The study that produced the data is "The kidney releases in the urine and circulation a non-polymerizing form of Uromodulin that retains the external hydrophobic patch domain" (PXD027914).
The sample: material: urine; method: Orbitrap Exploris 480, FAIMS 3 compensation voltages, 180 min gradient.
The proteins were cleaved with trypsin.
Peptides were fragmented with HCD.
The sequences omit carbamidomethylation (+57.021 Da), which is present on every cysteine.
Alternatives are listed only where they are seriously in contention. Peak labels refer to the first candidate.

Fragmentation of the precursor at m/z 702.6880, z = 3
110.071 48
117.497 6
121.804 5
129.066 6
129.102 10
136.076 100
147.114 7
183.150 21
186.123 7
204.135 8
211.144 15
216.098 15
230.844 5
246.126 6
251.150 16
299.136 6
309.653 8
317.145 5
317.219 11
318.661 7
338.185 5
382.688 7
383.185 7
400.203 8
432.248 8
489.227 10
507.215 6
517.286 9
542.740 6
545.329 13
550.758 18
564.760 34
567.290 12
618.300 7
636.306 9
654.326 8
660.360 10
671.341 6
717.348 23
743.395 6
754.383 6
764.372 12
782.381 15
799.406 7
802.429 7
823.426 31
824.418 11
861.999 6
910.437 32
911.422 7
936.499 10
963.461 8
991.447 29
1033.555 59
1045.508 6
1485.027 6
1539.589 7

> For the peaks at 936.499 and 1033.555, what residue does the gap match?
The peaks are 97.056 apart, matching proline (P) with residue mass 97.053.

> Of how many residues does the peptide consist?
Residue count: 18.

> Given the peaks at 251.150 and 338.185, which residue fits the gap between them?
Taking the difference yields 87.035, in agreement with serine (S), residue mass 87.032.

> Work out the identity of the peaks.
mz,ion
136.076,immonium Y
1033.555,y9
110.071,immonium H
910.437,b8
823.426,y7
717.348,int(PLYDLD)
183.150,int(PL-28)
251.150,b2
782.381,b7
216.098,int(SQ)
211.144,int(PL)
545.329,y5
764.372,b7-18
567.290,b5
317.219,y3
660.360,y6
129.102,y1-18
936.499,y8
636.306,b6-18
517.286,y9^2
204.135,y2
432.248,y4
654.326,b6
383.185,b7-17^2
382.688,b7-18^2
318.661,b6-18^2
186.123,y2-18
147.114,y1
754.383,a7
299.136,int(SQT-18)
338.185,b3
317.145,int(SQT)

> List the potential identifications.
1) IHSQTSQQYPLYDLDLGK, probability 0.99

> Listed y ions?
y1, y2, y3, y4, y5, y6, y7, y8 and y9.

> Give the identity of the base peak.
mz=136.076; ion=immonium Y; description=the immonium ion of tyrosine

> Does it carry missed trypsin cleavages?
No missed sites.